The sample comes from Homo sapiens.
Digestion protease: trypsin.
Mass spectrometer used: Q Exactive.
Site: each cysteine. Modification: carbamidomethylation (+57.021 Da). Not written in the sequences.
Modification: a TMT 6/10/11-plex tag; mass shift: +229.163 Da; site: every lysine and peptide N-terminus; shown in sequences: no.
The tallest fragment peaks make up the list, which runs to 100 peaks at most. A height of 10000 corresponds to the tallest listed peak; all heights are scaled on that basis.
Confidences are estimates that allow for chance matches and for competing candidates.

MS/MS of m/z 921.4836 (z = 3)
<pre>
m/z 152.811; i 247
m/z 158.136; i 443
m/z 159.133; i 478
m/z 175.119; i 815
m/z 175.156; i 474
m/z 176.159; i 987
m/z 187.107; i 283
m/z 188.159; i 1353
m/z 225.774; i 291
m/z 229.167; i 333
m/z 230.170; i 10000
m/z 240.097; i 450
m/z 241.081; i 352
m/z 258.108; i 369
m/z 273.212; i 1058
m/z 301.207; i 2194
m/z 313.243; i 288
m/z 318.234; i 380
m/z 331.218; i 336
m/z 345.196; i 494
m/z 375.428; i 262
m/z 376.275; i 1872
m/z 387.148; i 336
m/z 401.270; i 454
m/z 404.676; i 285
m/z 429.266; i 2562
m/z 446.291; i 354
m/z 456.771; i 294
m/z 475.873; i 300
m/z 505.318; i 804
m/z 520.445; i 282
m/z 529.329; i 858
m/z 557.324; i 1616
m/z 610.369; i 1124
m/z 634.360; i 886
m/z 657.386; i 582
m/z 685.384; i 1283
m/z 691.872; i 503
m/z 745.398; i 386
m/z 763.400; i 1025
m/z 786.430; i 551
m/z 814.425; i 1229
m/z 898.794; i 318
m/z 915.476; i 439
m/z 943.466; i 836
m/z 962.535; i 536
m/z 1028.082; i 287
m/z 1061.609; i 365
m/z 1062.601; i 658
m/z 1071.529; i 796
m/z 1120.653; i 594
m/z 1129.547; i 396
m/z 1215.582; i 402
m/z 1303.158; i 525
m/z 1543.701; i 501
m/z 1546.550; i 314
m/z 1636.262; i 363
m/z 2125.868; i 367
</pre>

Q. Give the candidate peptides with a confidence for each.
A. AQQQEEQGSVNDVKEEEK
Est. probability: 99%

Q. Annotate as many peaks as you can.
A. {"187.107": "internal SV", "230.170": "tag ion", "240.097": "internal QE-H2O", "258.108": "internal QE", "273.212": "a1", "301.207": "b1", "376.275": "y1", "387.148": "internal QEE", "401.270": "a2", "429.266": "b2", "505.318": "y2", "529.329": "a3", "557.324": "b3", "610.369": "y6++", "634.360": "y3", "657.386": "a4", "685.384": "b4", "745.398": "y4-H2O", "763.400": "y4", "786.430": "a5", "814.425": "b5", "915.476": "precursor-H2O+++", "943.466": "b6", "1071.529": "b7", "1120.653": "y5", "1215.582": "b9", "1543.701": "b12"}

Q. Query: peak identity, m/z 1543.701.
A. The m/z 1543.701 peak is b12, meaning the first 12 residues (AQQQEEQGSVND), charge 1+.

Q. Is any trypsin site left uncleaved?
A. 1 missed: after K14.

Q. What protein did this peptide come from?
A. Ribosomal biogenesis protein LAS1L (LAS1L, Q9Y4W2), residues 552 to 569.

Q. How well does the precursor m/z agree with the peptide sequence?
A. By calculation the m/z is 921.4852, which means an error of -1.8 ppm.